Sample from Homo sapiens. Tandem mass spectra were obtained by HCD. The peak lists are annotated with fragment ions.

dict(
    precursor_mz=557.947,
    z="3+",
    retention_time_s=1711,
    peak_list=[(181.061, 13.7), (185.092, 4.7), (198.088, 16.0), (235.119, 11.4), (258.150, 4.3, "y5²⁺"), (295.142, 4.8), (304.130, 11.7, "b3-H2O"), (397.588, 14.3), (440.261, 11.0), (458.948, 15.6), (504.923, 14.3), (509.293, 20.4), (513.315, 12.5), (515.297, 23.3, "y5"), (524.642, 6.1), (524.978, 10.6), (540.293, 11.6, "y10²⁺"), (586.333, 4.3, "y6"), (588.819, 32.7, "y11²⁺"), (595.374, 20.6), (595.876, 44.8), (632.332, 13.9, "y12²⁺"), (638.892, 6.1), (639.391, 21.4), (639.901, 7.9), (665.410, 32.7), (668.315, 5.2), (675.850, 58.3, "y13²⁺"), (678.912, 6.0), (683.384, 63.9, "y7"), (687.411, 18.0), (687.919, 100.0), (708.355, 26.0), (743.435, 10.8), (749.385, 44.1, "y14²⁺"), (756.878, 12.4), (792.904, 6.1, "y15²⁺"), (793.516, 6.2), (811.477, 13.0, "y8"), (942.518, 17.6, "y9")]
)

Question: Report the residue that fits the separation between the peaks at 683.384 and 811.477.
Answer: With a residue mass of 128.095, lysine (K) matches the gap of 128.093.

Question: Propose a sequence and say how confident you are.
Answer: SSFSSPHMKPAPVGSR (firm)

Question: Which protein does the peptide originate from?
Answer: DBIRD complex subunit ZNF326 (ZNF326, Q5BKZ1), residues 158 to 173.

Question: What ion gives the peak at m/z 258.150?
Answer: At m/z 258.150: y5²⁺, corresponding to the last 5 residues (PVGSR), charge 2+.

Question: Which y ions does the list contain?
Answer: y5, y6, y7, y8, y9, y10, y11, y12, y13, y14 and y15.